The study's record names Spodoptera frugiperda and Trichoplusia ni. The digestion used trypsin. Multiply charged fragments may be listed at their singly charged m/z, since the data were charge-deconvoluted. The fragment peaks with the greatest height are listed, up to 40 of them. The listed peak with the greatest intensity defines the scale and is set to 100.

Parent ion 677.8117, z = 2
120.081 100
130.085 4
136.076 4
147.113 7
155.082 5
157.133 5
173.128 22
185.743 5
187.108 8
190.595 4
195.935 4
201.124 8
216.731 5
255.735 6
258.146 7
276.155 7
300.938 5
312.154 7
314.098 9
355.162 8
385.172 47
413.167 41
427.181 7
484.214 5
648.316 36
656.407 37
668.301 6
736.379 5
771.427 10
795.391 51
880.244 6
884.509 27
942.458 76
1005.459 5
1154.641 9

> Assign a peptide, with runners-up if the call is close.
[Gln->pyro-Glu]-QSDVFFGDTVEK
P(correct): 99%

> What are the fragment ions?
immonium F at 120.081, y1-NH3 at 130.085, y1 at 147.113, TV-CO internal at 173.128, TV internal at 201.124, y2-H2O at 258.146, y2 at 276.155, b3 at 314.098, a4 at 385.172, b4 at 413.167, y6 at 648.316, y7 at 795.391, y8 at 942.458

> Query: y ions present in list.
y1, y2, y6, y7 and y8.

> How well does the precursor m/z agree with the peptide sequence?
Theory gives m/z 677.8117; the error is then 0.0 ppm.

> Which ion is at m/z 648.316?
The ion y6 gives the peak at m/z 648.316; it corresponds to the last 6 residues (GDTVEK), charge 1+.

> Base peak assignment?
m/z 120.081 = immonium F; the immonium ion of phenylalanine.